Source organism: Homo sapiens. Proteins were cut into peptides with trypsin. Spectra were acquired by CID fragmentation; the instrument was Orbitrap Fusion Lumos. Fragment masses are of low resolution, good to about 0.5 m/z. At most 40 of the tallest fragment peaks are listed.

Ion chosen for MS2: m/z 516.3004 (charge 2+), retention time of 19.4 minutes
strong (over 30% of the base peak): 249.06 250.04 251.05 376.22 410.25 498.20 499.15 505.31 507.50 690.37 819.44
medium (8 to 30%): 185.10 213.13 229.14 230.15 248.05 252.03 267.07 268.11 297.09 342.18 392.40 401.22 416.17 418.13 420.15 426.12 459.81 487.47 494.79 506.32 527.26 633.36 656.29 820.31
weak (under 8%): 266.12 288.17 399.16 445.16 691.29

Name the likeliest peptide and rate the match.
LVEGQEK(+229.16), confident

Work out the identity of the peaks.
[(185.10, "a_2"), (213.13, "b_2"), (342.18, "b_3"), (376.22, "y_1"), (399.16, "b_4"), (410.25, "y_5++"), (459.81, "y_6++"), (505.31, "y_2"), (506.32, "y_2 iso1"), (507.50, "precursor-H2O++"), (527.26, "b_5"), (633.36, "y_3"), (656.29, "b_6"), (690.37, "y_4"), (691.29, "y_4 iso1"), (819.44, "y_5"), (820.31, "y_5 iso1")]